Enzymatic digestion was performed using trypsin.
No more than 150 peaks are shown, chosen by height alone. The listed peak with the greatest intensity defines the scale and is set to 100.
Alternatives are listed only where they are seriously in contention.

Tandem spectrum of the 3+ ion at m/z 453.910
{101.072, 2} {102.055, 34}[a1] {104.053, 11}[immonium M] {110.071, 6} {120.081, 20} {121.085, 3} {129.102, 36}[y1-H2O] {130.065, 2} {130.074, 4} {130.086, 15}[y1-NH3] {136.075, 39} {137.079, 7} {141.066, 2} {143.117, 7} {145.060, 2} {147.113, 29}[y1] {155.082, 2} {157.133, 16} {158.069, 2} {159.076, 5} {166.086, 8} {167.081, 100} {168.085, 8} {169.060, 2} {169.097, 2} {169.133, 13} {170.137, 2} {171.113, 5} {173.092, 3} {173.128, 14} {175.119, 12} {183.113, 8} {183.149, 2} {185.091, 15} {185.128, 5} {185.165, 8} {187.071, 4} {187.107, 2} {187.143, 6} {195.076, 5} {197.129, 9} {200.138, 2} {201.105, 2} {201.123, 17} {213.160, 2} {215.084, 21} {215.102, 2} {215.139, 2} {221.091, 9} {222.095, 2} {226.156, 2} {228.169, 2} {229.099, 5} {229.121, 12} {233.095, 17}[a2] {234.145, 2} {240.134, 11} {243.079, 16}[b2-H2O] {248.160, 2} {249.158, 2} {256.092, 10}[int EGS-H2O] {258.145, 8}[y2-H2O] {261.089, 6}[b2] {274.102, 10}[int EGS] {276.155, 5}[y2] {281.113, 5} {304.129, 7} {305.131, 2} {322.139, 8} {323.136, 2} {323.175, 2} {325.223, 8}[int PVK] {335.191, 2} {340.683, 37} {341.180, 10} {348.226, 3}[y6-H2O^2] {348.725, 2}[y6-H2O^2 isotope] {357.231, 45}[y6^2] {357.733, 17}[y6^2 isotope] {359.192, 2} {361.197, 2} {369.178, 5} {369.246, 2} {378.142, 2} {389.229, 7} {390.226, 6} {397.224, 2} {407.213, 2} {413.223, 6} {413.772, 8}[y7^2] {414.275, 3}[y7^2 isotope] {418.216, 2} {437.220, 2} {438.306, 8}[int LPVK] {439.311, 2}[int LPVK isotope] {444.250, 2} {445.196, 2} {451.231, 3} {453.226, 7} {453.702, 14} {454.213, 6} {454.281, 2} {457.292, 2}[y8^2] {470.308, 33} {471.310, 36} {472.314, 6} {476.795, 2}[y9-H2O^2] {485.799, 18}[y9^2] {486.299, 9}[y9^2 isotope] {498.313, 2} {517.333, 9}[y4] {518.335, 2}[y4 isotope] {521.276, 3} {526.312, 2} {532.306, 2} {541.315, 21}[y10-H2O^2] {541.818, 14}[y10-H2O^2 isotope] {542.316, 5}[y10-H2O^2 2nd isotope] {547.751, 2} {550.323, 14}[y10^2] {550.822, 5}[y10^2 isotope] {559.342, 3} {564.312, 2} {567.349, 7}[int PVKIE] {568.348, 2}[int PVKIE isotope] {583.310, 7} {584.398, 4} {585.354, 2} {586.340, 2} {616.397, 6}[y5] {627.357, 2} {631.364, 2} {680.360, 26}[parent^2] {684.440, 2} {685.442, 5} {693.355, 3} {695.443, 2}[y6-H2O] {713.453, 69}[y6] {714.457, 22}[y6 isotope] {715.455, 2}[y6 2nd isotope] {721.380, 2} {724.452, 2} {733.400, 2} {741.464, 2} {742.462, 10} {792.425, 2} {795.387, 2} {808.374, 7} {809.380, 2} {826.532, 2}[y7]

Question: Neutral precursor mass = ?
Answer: (m/z − 1.00728) × 3 = 1358.708 Da.

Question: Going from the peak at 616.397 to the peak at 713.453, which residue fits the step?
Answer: The gap amounts to 97.056; the matching residue is proline (P) at residue mass 97.053.

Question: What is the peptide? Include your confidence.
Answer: EMEGSLPVKIEK (prob. 99%)

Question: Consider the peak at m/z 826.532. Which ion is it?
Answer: m/z 826.532 is assigned as y7, that is, the last 7 residues (LPVKIEK), charge 1+.

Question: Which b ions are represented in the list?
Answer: b2.